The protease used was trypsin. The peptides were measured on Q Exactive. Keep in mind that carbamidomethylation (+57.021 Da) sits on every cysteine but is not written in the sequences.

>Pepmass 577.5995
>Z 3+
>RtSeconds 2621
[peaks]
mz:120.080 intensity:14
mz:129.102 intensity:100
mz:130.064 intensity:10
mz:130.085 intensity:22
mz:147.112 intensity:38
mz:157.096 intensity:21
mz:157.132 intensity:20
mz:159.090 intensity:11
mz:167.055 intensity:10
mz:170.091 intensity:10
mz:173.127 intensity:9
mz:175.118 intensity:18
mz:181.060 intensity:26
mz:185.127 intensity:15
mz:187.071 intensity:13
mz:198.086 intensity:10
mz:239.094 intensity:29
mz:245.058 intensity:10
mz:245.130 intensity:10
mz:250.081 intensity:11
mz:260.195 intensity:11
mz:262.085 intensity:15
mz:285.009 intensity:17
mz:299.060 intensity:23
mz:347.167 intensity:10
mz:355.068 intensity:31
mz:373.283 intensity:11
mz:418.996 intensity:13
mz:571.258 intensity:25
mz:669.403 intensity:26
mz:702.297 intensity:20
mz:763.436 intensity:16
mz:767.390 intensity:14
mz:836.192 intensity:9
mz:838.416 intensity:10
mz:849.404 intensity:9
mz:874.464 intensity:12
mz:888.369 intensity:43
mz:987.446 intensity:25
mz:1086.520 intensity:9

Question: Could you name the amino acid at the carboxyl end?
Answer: It is arginine (R).

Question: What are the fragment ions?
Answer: 175.118 (y1+ +R); 347.167 (y3+ +GD); 571.258 (y5+ +SH); 702.297 (y6+ +M); 888.369 (y7+ +W); 987.446 (y8+ +V); 1086.520 (y9+ +V); 157.096 (b2+ +GV); 129.102 (a2+); 159.090 (immonium W)

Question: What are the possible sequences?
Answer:
* GVGEGGSTVVWMSHGDR, 99%

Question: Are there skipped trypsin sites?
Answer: None.